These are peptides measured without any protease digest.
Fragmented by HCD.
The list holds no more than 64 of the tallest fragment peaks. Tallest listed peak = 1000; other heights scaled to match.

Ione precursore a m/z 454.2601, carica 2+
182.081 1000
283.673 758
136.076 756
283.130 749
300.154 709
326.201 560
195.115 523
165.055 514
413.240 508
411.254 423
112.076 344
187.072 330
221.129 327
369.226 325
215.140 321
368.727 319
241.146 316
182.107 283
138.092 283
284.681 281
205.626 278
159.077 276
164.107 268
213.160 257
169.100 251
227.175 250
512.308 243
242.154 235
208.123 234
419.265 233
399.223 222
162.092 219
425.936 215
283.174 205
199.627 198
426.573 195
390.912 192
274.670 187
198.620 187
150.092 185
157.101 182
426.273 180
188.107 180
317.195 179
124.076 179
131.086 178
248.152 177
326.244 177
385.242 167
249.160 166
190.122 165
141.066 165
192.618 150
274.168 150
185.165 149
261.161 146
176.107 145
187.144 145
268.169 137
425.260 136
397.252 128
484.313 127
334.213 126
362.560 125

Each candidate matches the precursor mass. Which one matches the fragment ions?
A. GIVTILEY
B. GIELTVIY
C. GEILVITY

GEILVITY, labeled C.

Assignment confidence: 99%
Assigned peaks: {"immonium Y": 136.076, "a_2+": 159.077, "y_1+": 182.081, "b_2+": 187.072, "y_2+": 283.130, "b_3+": 300.154, "internal-ILV": 326.244, "a_4+": 385.242, "b_4+": 413.240, "a_5+": 484.313, "b_5+": 512.308}